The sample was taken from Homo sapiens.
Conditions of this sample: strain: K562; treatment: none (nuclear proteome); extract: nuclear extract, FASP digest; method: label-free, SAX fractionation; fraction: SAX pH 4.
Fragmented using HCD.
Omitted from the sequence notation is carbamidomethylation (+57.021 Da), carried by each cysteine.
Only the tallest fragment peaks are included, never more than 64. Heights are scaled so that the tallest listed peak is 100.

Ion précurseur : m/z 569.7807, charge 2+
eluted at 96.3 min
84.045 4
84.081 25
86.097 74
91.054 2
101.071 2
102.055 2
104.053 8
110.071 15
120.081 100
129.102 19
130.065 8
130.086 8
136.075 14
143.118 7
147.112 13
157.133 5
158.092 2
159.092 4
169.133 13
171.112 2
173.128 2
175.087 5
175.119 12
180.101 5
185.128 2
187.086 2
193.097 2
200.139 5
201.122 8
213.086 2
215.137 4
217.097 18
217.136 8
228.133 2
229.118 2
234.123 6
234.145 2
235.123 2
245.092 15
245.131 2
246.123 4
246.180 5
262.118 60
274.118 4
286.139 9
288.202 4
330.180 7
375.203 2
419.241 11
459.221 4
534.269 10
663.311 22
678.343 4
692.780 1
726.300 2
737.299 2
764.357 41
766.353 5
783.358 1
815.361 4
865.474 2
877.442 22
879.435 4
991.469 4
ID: FNITEDMLR [0.99]
Chemical formula: C49H79N13O16S; Calculated monoisotopic mass: 1137.5488 Da; Matched intensity: 63%; Bonds covered: 7 of 8; Measured neutral mass: 1137.547 Da; Stretches of unproven order: F1-N2
Peak annotations: 120.081 is imm F, 86.097 is imm L/I, 262.118 is b2, 764.357 is y6, 877.442 is y7, 663.311 is y5, 245.092 is b2-NH3, 175.119 is y1, 419.241 is y3, 534.269 is y4, 217.136 is ML-CO internal, 104.053 is imm M, 234.123 is a2, 200.139 is NI-CO internal, 459.221 is b4-NH3, 288.202 is y2, 84.045 is imm E-H2O, 215.137 is IT internal, 245.131 is ML internal, 102.055 is imm E, 375.203 is b3, 158.092 is y1-NH3, 228.133 is NI internal